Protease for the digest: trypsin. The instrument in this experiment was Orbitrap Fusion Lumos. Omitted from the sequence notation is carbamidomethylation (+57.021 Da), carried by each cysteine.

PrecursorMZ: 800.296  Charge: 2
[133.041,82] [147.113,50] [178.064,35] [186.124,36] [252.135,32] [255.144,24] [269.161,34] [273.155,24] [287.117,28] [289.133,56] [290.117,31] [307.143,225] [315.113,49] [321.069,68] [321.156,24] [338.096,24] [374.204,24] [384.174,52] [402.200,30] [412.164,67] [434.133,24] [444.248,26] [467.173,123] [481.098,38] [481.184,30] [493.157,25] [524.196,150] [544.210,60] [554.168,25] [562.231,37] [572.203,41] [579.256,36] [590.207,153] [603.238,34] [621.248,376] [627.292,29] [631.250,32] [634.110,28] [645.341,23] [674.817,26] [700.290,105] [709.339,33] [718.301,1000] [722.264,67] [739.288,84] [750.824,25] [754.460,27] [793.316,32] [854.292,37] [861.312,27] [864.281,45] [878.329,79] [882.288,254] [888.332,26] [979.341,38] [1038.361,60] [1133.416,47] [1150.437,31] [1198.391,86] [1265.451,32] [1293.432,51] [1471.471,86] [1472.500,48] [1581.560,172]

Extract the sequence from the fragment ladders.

Precursor m/z 800.296 at 2+ works out to 1598.577 Da neutral mass.

For the y series, read from the C-terminus and start from water plus a proton (19.018):
y1 147.113: +128.095 = K
y2 307.143: +160.030 = C(+57.02)
y3 467.173: +160.030 = C(+57.02)
y4 524.196: +57.023 = G
y5 621.248: +97.052 = P
y6 718.301: +97.053 = P
y7 878.329: +160.028 = C(+57.02)
y8 1038.361: +160.032 = C(+57.02)
y9 1198.391: +160.030 = C(+57.02)
Gap from the last y ion to MH+: 401.19 = unidentified residues

With a proton (1.007) as the starting point, the b ladder from the N-terminus reads:
b2 186.124: +185.117 = a gap that could be G + K
b3 273.155: +87.031 = S
b4 402.200: +129.045 = E
b5 562.231: +160.031 = C(+57.02)
b6 722.264: +160.033 = C(+57.02)
b7 882.288: +160.024 = C(+57.02)
b8 979.341: +97.053 = P
b10 1133.416: +154.075 = a gap that could be G + P
Step from the last b ion to MH+ less water: 448.16 = unidentified residues

That gives [185.117]SECCCPPGCCK; these steps do not settle the rest.

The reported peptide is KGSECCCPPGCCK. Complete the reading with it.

Gap 185.117 -> KG (185.116)
Total: 1598.577 Da calculated, 1598.577 Da from the precursor.

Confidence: high, 99%
Matched peaks: y1 147.113, b2 186.124, PPG internal 252.135, b3-H2O 255.144, b3 273.155, y2-H2O 289.133, y2-NH3 290.117, y2 307.143, PGC internal 315.113, CC internal 321.069, a4 374.204, b4 402.200, CPPG internal 412.164, GSEC internal 434.133, y3 467.173, CCC internal 481.098, y4 524.196, b5 562.231, y5 621.248, y6 718.301, b6 722.264, a7 854.292, y7-NH3 861.312, b7-H2O 864.281, y7 878.329, b7 882.288, b8 979.341, y8 1038.361, b10 1133.416, y9 1198.391